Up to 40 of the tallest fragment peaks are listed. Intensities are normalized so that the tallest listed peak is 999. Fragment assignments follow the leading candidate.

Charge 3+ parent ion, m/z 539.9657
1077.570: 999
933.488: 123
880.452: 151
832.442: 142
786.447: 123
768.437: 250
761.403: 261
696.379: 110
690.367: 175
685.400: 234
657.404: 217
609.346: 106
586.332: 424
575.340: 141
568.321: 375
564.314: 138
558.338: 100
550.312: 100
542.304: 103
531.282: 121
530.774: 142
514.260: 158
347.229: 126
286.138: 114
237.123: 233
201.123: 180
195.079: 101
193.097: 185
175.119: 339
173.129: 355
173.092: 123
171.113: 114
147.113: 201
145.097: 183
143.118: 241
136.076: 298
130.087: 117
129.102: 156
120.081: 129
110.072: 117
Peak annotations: 147.11 = y1 | 347.23 = y3 | 575.34 = y5 | 690.37 = y6 | 761.40 = y7 | 832.44 = y8 | 933.49 = y9 | 586.33 = b5 | 685.40 = b6 | 786.45 = b7 | 129.10 = y1-H2O | 130.09 = y1-NH3 | 568.32 = b5-H2O | 768.44 = b7-H2O | 558.34 = a5 | 657.40 = a6
Leading candidate: RNLTTVTAADLDTVK
Estimated confidence: very high, 99%
Elemental formula: C68H120N20O25
Monoisotopic mass: 1616.8733 Da
Precursor mass error: +1.2 ppm
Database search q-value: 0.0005

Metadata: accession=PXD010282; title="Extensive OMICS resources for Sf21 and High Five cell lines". The study's record names Spodoptera frugiperda and Trichoplusia ni. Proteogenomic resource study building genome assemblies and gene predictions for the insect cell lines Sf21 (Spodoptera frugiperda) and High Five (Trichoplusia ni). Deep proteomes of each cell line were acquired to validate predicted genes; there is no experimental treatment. The digesting enzyme was trypsin. Where isotope peaks gave a fragment's charge, it was converted to its singly charged m/z.